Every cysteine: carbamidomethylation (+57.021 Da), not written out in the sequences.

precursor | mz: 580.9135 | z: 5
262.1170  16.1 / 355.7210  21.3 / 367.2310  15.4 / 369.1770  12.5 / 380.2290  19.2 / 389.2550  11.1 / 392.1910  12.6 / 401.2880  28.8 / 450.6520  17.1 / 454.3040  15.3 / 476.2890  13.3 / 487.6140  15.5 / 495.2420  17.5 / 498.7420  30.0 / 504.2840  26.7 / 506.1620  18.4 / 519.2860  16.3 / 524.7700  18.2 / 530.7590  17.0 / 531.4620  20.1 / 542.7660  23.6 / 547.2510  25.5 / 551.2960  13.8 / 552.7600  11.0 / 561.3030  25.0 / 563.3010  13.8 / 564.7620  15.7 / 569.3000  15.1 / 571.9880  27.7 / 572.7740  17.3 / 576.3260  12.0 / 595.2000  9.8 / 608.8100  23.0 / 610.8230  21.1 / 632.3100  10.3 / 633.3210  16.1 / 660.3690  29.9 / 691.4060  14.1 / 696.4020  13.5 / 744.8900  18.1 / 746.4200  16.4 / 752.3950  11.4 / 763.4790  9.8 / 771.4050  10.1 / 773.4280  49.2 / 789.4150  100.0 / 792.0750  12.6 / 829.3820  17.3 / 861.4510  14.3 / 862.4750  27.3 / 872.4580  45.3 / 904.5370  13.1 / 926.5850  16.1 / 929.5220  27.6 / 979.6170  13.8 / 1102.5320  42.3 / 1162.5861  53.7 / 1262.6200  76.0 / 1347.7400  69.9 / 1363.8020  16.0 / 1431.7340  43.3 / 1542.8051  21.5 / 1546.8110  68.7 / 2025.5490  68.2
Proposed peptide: KERGPEEEHLGILGPVIWAEVGDTIR, strong, 90%
PTMs: none | Elemental formula: C129H206N36O40 | Calculated mass: 2899.5192 Da | Error: +4.1 ppm | Intensity explained: 22% | Cleavages seen: 7 of 25 | From protein: Ceruloplasmin (CP, P00450) | Residues: 437-462 | Organism: Homo sapiens | Order taken from the database: K1-G11, G14-A19, T24-R26
Peak labels: y3 389.2550; y4 504.2840; y5 561.3030; y6 660.3690; y7 789.4150; b11 1262.6200; b13++ 744.8900; y7-H2O 771.4050; b5-NH3 551.2960; b16-H2O++ 862.4750

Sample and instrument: Sample source (organism): Homo sapiens. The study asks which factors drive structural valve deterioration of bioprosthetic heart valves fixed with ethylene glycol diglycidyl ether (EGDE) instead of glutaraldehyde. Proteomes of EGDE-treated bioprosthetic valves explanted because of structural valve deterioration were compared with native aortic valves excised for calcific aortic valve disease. The digesting enzyme was trypsin. Acquisition was done on maXis.